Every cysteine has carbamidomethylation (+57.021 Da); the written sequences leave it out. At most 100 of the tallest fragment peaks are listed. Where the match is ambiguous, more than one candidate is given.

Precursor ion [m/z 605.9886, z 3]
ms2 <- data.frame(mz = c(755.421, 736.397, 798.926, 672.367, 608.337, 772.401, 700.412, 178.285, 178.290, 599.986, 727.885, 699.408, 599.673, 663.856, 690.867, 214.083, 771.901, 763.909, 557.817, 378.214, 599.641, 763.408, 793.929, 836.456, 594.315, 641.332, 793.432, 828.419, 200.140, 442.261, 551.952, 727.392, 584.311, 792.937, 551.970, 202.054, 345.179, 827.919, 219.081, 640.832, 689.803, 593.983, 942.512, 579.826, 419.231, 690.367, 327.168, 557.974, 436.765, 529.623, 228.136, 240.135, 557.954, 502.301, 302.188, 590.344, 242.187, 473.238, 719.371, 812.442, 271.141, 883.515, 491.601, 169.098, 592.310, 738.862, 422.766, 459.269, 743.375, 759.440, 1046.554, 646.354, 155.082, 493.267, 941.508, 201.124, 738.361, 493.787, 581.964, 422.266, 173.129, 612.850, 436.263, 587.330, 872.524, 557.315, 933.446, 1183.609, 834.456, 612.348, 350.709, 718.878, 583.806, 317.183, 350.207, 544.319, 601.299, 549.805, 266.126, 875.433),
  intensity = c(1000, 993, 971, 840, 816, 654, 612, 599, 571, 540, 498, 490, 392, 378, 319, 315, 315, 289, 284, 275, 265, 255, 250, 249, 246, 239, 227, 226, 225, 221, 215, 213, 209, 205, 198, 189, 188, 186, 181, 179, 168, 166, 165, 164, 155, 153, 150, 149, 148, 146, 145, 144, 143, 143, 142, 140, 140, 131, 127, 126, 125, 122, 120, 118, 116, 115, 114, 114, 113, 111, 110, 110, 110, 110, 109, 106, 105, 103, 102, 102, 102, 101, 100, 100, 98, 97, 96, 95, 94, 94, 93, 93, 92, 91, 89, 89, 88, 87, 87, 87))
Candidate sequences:
1) GSSLQQGFQKPAQAVNR, 0.99
Mods: none; Chemical formula: C77H126N26O25; Calculated monoisotopic mass: 1814.9387 Da; Precursor error: +2.9 ppm; Matched intensity: 37%; Cleavages seen: 10 of 16; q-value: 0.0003; Source protein: Translation initiation factor IF-2 (infB, P0A706); Location: 292-308; Measured neutral mass: 1814.944 Da; Residues the ladder does not order: G1-S2, F8-Q9, P11-A12, A14-R17
Annotated peaks: 755.421 y_7; 736.397 y_13++; 672.367 y_12++; 608.337 y_11++; 599.986 p-H2O+++; 727.885 y_13-NH3++; 663.856 y_12-NH3++; 214.083 b_3-H2O; 378.214 y_7++; 793.929 y_14++ 2nd isotope; 836.456 y_15++; 793.432 y_14++ isotope; 442.261 y_8++; 792.937 y_14++; 345.179 b_4; 579.826 y_10++; 327.168 b_4-H2O; 557.974 y_15+++; 473.238 b_5; 271.141 int AQA; 883.515 y_8; 459.269 y_4; 587.330 y_5; 933.446 b_9; 317.183 a_4; 601.299 b_6

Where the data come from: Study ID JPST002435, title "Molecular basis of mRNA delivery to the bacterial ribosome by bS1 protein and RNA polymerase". The sample was prepared from Escherichia coli. Recorded for this sample: fraction: peptide SEC fraction 10. Digestion was done with trypsin. Acquired on Orbitrap Fusion Lumos with HCD.